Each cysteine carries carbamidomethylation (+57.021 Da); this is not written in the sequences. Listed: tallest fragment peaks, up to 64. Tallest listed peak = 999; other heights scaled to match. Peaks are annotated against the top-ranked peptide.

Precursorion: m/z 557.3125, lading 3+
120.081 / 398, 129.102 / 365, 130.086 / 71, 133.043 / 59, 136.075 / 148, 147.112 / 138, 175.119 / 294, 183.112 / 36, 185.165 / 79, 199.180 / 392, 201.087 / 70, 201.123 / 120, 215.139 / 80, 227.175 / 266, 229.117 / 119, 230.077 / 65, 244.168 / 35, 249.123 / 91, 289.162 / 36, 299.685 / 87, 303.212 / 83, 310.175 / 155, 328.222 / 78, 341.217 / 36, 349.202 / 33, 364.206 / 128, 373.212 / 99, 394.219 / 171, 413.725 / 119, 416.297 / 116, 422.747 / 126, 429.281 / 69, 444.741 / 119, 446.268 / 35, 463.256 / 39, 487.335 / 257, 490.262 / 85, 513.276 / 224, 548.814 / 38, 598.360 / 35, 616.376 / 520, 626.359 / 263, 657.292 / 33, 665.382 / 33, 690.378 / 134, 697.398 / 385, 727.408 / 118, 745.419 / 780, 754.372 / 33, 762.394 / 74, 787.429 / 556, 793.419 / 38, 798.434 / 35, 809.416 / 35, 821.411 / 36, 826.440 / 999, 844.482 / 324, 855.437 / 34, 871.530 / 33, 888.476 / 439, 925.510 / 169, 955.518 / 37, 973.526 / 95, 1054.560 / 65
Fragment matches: y1 +R = 175.119 | y2 +K = 303.212 | y3 +L = 416.297 | y4 +A = 487.335 | y4^2 = 244.168 | y5 +E = 616.376 | y6 +E = 745.419 | y6^2 = 373.212 | y7 +V = 844.482 | y7^2 = 422.747 | y8 +E = 973.526 | b4 = 513.276 | b5 +L = 626.359 | b6 +A = 697.398 | b6^2 = 349.202 | b7 +E = 826.440 | b7^2 = 413.725 | b8 +V = 925.510 | b8^2 = 463.256 | b9 +E = 1054.560 | y5-H2O = 598.360 | y5-H2O^2 = 299.685 | y6-H2O = 727.408 | y6-H2O^2 = 364.206 | y8-H2O = 955.518 | b7-NH3 = 809.416 | AE internal = 201.087 | VE-CO internal = 201.123 | VE internal = 229.117
Sequence: QRVELAEVEEALKR (0.99)
Modifications: none
Chemical formula: C71H124N22O24
Calculated monoisotopic mass: 1668.9159 Da
Mass error: -0.1 ppm
Share of listed intensity explained: 56%
Bonds covered: 10 of 13
Taxon: Nasonia vitripennis
Neutral mass: 1668.916 Da
Probable second peptide in the scan: LITPSIVSER [z=2] - b2 = 227.175 | b3 = 328.222 | y4 = 490.262 | y6 = 690.378 | y7 = 787.429 | y8 = 888.476

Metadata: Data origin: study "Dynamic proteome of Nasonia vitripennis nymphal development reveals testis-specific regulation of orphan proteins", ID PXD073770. The sample was sourced from Nasonia vitripennis. The protease here was trypsin. Spectra were acquired on Q Exactive HF.